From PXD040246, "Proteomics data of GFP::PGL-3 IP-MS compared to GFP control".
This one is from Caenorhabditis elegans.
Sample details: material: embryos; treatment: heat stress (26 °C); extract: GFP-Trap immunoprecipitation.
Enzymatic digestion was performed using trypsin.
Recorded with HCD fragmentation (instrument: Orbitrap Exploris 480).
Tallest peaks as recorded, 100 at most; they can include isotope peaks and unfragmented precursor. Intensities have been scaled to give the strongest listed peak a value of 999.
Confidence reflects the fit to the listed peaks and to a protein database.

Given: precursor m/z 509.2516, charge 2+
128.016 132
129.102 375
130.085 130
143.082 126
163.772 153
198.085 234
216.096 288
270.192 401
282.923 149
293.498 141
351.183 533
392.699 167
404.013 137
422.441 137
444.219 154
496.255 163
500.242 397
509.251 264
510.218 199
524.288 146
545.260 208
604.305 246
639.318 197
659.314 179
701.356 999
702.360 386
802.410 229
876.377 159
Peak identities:
701.36 y(7)
351.18 y(7)^2
500.24 precursor-H2O^2
702.36 y(7)+i
216.10 b(2)
509.25 precursor^2
604.31 y(6)
198.09 b(2)-H2O
802.41 y(8)
392.70 y(8)-H2O^2
Call: QSTPGSTPSR
Confidence in the match: 90%
Mods: none
Formula: C40H68N14O17
Precursor error: -0.0 ppm
Cleavages seen: 3 of 9
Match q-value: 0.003
Source protein: Cell division cycle protein 27 homolog (mat-1, Q9N593)
Location: 262-271
Stretches of unproven order: Q1-S2, G5-R10